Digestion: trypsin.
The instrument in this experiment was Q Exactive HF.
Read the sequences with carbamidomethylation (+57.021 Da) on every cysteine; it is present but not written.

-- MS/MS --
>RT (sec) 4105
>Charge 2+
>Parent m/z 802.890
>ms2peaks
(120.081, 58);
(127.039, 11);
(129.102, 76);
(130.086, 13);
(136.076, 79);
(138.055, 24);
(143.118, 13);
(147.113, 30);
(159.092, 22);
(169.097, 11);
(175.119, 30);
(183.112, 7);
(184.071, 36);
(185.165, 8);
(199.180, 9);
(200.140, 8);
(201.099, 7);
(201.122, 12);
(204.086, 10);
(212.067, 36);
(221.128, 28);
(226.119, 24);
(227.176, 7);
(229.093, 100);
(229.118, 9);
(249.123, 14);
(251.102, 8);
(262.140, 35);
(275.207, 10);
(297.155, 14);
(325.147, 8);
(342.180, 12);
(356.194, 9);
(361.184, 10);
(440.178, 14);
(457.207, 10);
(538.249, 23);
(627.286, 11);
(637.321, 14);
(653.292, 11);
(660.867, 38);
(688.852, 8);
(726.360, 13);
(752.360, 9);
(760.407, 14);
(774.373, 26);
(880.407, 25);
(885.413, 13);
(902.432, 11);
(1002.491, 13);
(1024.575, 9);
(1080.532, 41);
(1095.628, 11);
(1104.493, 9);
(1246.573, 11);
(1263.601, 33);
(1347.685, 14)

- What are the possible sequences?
  NNIDFVQHVFEDK (confidence 99%)

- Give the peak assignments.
  147.113 (y1), 262.140 (y2), 538.249 (y4), 637.321 (y5), 774.373 (y6), 902.432 (y7), 1263.601 (y10), 688.852 (y11 2+), 229.093 (b2), 342.180 (b3), 457.207 (b4), 129.102 (y1-H2O), 130.086 (y1-NH3), 885.413 (y7-NH3), 1246.573 (y10-NH3), 212.067 (b2-NH3), 325.147 (b3-NH3), 440.178 (b4-NH3), 201.099 (a2), 120.081 (F immonium)

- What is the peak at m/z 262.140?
  m/z 262.140: y2, the last 2 residues (DK), charge 1+.

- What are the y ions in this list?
  y1, y2, y4, y5, y6, y7, y10 and y11.